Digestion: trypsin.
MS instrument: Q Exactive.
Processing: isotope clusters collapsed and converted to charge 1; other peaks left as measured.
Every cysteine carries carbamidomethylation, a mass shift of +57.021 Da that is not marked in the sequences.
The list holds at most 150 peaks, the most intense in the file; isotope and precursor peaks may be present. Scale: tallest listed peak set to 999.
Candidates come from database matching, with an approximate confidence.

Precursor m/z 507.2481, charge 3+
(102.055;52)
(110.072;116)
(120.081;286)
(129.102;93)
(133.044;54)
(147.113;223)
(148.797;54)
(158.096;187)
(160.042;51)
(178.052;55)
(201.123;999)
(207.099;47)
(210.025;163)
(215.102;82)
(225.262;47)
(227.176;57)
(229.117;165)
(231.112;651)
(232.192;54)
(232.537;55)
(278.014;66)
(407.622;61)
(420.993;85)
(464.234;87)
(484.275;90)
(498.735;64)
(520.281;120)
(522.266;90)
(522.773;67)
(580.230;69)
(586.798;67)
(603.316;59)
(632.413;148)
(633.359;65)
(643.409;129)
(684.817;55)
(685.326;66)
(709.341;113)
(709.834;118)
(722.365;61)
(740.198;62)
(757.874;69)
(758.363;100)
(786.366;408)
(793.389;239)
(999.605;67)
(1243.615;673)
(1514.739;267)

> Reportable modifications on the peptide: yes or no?
No, there is none to report.

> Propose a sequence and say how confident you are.
EFAEHICLLMEK, probability 99%

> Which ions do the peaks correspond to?
147.113 -> y1, 520.281 -> y4, 633.359 -> y5, 793.389 -> y6, 522.266 -> y8(2+), 586.798 -> y9(2+), 1243.615 -> y10, 464.234 -> y11(3+), 129.102 -> y1-H2O, 709.341 -> b6-H2O, 102.055 -> a1, 110.072 -> imm(H), 120.081 -> imm(F), 133.044 -> imm(C(cam))